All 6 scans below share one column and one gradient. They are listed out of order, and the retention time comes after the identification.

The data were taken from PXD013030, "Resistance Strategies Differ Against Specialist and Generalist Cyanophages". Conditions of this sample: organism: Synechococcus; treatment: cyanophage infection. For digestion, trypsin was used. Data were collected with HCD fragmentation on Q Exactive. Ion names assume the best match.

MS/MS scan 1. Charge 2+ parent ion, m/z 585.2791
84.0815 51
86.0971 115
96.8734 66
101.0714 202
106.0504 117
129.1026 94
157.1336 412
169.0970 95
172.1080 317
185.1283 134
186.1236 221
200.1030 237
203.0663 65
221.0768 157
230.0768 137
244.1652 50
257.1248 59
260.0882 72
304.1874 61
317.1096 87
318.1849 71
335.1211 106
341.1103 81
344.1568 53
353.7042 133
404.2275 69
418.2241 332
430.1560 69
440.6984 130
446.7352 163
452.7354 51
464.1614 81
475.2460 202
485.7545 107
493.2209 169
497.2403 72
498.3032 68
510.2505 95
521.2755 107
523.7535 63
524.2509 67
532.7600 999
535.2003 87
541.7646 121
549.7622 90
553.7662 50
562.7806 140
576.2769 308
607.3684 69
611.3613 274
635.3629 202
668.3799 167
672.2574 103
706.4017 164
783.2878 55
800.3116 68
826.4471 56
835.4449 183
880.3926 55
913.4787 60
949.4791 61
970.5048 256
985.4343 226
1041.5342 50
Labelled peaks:
m/z 106.0504: y1 +S
m/z 221.0768: y2 +D
m/z 335.1211: y4 +GG
m/z 464.1614: y5 +E
m/z 535.2003: y6 +A
m/z 672.2574: y7 +H
m/z 800.3116: y8 +Q
m/z 985.4343: y9 +K[Carbamidomethyl]
m/z 493.2209: y9 2+
m/z 549.7622: y10 2+ +L
m/z 185.1283: b2 +AL
m/z 498.3032: b4 +K[Carbamidomethyl]Q
m/z 635.3629: b5 +H
m/z 318.1849: b5 2+
m/z 706.4017: b6 +A
m/z 353.7042: b6 2+
m/z 835.4449: b7 +E
m/z 418.2241: b7 2+
m/z 446.7352: b8 2+ +G
m/z 949.4791: b9 +G
m/z 475.2460: b9 2+
m/z 532.7600: b10 2+ +D
m/z 203.0663: y2-H2O
m/z 260.0882: y3-H2O
m/z 317.1096: y4-H2O
m/z 783.2878: y8-NH3
m/z 523.7535: b10-H2O 2+
m/z 524.2509: b10-NH3 2+
m/z 157.1336: a2
m/z 607.3684: a5
m/z 576.2769: prec-H2O 2+
m/z 230.0768: int. GGD
m/z 86.0971: imm(L/I)
m/z 101.0714: imm(Q)
Leading candidate: ALK[Carbamidomethyl]QHAEGGDS [very likely]
Recorded at 43.4 min

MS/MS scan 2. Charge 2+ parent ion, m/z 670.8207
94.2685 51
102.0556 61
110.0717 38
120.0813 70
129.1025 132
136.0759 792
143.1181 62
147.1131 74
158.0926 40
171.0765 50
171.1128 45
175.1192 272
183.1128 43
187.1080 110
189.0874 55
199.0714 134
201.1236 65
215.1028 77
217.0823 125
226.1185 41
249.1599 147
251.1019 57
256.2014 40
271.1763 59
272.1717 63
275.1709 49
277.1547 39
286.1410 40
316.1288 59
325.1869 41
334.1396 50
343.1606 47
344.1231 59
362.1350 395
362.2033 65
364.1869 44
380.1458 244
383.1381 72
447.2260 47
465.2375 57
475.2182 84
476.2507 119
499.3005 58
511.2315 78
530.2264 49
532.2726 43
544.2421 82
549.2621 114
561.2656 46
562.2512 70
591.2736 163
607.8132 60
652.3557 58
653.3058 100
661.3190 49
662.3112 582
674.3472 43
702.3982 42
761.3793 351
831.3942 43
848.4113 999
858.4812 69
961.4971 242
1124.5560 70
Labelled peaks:
m/z 147.1131: y1 +K
m/z 275.1709: y3 +GA
m/z 362.2033: y4 +S
m/z 476.2507: y5 +N
m/z 591.2736: y6 +D
m/z 662.3112: y7 +A
m/z 761.3793: y8 +V
m/z 848.4113: y9 +S
m/z 961.4971: y10 +L
m/z 1124.5560: y11 +Y
m/z 217.0823: b2 +ES
m/z 380.1458: b3 +Y
m/z 129.1025: y1-H2O
m/z 201.1236: y2-NH3
m/z 199.0714: b2-H2O
m/z 362.1350: b3-H2O
m/z 475.2182: b4-H2O
m/z 562.2512: b5-H2O
m/z 661.3190: b6-H2O
m/z 102.0556: a1
m/z 189.0874: a2
m/z 143.1181: int. VA-CO
m/z 171.1128: int. VA
m/z 187.1080: int. SV
m/z 249.1599: int. YL-CO
m/z 251.1019: int. SY
m/z 277.1547: int. YL
m/z 286.1410: int. VAD
m/z 364.1869: int. SYL
m/z 136.0759: imm(Y)
Leading candidate: ESYLSVADNSGAK [near certain]
Recorded at 100.7 min

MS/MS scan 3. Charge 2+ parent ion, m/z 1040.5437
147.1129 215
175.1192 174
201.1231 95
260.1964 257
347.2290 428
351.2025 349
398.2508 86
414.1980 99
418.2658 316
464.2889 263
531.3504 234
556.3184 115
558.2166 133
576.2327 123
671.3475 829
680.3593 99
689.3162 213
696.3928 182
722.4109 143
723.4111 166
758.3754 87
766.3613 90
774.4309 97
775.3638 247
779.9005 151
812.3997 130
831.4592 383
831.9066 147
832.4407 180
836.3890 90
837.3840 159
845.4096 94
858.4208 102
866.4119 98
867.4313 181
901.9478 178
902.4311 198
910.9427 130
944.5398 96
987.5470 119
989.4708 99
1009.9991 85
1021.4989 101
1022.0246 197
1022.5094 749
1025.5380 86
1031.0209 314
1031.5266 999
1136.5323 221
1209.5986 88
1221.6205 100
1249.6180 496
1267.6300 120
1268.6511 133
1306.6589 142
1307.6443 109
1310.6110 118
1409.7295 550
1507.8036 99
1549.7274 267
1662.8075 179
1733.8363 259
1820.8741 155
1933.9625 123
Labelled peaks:
m/z 147.1129: y1 +K
m/z 260.1964: y2 +L
m/z 347.2290: y3 +S
m/z 418.2658: y4 +A
m/z 531.3504: y5 +L
m/z 774.4309: y8 +GGE
m/z 831.4592: y9 +G
m/z 944.5398: y10 +I
m/z 1409.7295: y15
m/z 398.2508: b4
m/z 556.3184: b6 +SA
m/z 671.3475: b7 +D
m/z 758.3754: b8 +S
m/z 845.4096: b9 +S
m/z 902.4311: b10 +G
m/z 989.4708: b11 +S
m/z 1136.5323: b12 +F
m/z 1249.6180: b13 +I
m/z 1549.7274: b17
m/z 775.3638: b17 2+
m/z 1662.8075: b18 +L
m/z 831.9066: b18 2+
m/z 1733.8363: b19 +A
m/z 867.4313: b19 2+
m/z 1820.8741: b20 +S
m/z 910.9427: b20 2+
m/z 1933.9625: b21 +L
m/z 766.3613: b17-H2O 2+
m/z 858.4208: b19-H2O 2+
m/z 1221.6205: a13
m/z 1031.5266: prec-H2O 2+
m/z 201.1231: int. SL
Leading candidate: RAAVSADSSGSFIGGGELASLK [near certain]
Recorded at 147.5 min

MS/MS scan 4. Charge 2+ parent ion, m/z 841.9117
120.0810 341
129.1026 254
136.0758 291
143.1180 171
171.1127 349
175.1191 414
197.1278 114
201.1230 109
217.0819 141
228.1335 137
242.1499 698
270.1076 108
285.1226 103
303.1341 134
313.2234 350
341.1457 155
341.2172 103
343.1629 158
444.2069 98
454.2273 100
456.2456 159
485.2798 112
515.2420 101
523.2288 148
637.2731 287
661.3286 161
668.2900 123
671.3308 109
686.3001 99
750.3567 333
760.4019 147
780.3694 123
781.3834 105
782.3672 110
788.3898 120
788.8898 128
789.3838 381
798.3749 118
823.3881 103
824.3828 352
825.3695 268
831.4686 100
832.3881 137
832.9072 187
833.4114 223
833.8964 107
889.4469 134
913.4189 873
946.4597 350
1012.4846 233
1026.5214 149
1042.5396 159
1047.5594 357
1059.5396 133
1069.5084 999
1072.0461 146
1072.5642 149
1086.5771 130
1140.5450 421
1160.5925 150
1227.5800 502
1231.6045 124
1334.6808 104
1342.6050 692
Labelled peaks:
m/z 175.1191: y1 +R
m/z 523.2288: y4 +C[Carbamidomethyl]ST
m/z 637.2731: y5 +N
m/z 750.3567: y6 +L
m/z 913.4189: y7 +Y
m/z 1012.4846: y8 +V
m/z 1069.5084: y9 +G
m/z 1140.5450: y10 +A
m/z 1227.5800: y11 +S
m/z 1342.6050: y12 +D
m/z 171.1127: b2 +LG
m/z 242.1499: b3 +A
m/z 341.2172: b4 +V
m/z 456.2456: b5 +D
m/z 671.3308: b8 +SAG
m/z 1160.5925: b12
m/z 143.1180: a2
m/z 313.2234: a4
m/z 832.9072: prec-H2O 2+
m/z 228.1335: int. LN
m/z 343.1629: int. GAVD
m/z 136.0758: imm(Y)
m/z 833.4114: prec-H2O 2+ M+1
Leading candidate: LGAVDSAGVYLNC[Carbamidomethyl]STR [near certain]
Recorded at 133.4 min

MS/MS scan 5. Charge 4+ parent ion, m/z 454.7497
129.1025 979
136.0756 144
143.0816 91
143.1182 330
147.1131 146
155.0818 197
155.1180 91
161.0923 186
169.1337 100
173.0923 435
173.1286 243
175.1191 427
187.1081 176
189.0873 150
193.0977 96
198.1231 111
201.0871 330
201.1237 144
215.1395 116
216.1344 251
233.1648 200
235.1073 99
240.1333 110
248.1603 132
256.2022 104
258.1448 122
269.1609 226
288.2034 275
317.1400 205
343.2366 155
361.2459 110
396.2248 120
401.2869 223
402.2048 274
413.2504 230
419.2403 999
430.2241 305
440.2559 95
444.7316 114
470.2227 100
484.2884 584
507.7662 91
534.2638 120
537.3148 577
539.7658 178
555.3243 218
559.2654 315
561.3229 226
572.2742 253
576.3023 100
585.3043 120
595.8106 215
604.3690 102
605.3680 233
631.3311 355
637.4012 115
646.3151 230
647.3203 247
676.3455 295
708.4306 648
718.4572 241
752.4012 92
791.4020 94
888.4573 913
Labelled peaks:
m/z 175.1191: y1 +R
m/z 419.2403: y3 +PF
m/z 534.2638: y4 +D
m/z 791.4020: y7 +GSI
m/z 888.4573: y8 +P
m/z 444.7316: y8 2+
m/z 595.8106: y11 2+ +SSK
m/z 631.3311: y12 2+ +A
m/z 413.2504: b4
m/z 484.2884: b5 +A
m/z 555.3243: b6 +A
m/z 396.2248: b4-NH3
m/z 198.1231: b4-H2O 2+
m/z 537.3148: b6-H2O
m/z 269.1609: b6-H2O 2+
m/z 240.1333: int. GSI-H2O
m/z 258.1448: int. GSI
m/z 470.2227: int. PGSID
Leading candidate: KVGQAAASSKPGSIDPFR [near certain]
Recorded at 91.5 min

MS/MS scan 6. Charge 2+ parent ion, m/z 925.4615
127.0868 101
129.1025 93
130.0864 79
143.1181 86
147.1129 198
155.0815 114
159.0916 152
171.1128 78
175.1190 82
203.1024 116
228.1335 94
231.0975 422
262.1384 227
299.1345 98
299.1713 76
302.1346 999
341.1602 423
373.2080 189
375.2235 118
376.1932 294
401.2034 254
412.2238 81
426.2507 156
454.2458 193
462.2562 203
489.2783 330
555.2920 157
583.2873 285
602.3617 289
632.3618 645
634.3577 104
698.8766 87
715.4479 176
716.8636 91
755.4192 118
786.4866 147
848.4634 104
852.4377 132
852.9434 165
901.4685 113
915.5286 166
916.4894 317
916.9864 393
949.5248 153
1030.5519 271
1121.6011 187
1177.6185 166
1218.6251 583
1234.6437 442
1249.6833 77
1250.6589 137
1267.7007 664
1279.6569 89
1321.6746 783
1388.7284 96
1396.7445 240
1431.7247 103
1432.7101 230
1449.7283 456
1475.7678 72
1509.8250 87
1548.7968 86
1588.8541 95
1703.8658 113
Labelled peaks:
m/z 175.1190: y1 +R
m/z 376.1932: y3 +NS
m/z 489.2783: y4 +L
m/z 602.3617: y5 +L
m/z 715.4479: y6 +L
m/z 786.4866: y7 +A
m/z 915.5286: y8 +E
m/z 1030.5519: y9 +D
m/z 1177.6185: y10 +F
m/z 1234.6437: y11 +G
m/z 1321.6746: y12 +S
m/z 1449.7283: y13 +Q
m/z 1548.7968: y14 +V
m/z 231.0975: b2 +TE
m/z 302.1346: b3 +A
m/z 401.2034: b4 +V
m/z 1431.7247: y13-H2O
m/z 1432.7101: y13-NH3
m/z 716.8636: y13-NH3 2+
m/z 203.1024: a2
m/z 373.2080: a4
m/z 143.1181: int. AV-CO
m/z 171.1128: int. AV
m/z 228.1335: int. VQ
m/z 299.1713: int. AVQ
Leading candidate: TEAVQSGFDEALLLNSR [very likely]
Recorded at 174.5 min